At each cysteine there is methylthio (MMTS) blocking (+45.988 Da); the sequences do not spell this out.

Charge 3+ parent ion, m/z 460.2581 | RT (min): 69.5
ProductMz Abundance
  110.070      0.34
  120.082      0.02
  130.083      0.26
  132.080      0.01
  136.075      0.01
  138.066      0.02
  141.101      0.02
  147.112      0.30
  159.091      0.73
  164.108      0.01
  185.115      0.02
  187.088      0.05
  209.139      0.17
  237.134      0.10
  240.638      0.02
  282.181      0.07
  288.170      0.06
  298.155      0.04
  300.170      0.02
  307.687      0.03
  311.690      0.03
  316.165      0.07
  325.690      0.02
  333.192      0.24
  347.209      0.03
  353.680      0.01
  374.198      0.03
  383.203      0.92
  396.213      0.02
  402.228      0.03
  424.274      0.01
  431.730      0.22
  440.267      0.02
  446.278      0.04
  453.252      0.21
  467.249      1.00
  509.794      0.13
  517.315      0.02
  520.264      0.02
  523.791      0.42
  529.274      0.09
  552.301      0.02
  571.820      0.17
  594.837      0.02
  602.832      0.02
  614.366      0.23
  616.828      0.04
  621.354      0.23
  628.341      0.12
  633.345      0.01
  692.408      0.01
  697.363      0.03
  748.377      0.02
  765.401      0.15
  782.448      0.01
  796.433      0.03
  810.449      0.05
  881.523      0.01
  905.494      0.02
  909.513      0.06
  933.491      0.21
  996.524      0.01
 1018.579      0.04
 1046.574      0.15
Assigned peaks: 110.07 (immonium H) | 147.11 (y1) | 159.09 (immonium W) | 209.14 (a2) | 237.13 (b2) | 240.64 (b4^2+) | 282.18 (int(PAL)) | 300.17 (int(LW)) | 307.69 (y5^2+) | 316.17 (y2-NH3) | 325.69 (b6^2+) | 333.19 (y2) | 374.20 (b7-H2O^2+) | 383.20 (b7^2+) | 431.73 (b8^2+) | 446.28 (y3) | 467.25 (b9^2+) | 517.32 (y4) | 520.26 (b5-NH3) | 523.79 (b10^2+) | 571.82 (y10^2+) | 614.37 (y5) | 616.83 (b11^2+) | 621.35 (y11^2+) | 633.35 (b6-NH3) | 748.38 (b7-NH3) | 765.40 (b7) | 905.49 (a9) | 933.49 (b9) | 1018.58 (a10) | 1046.57 (b10)
Best hit: HVSRGLDPALWK
Probability correct: 99%
Precursor mass error: +0.5 ppm | Explained intensity: 80% | Cleavages seen: 9 of 11 | Residues the ladder does not order: S3-R4, G5-L6

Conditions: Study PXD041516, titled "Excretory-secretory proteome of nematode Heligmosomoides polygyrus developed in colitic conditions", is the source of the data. The sample was obtained from Heligmosomoides polygyrus bakeri. Experimental condition: material: excretory-secretory products; time: L4 stage (6 days post infection). Proteolytic enzyme: trypsin. Spectrometer: LTQ Orbitrap Elite.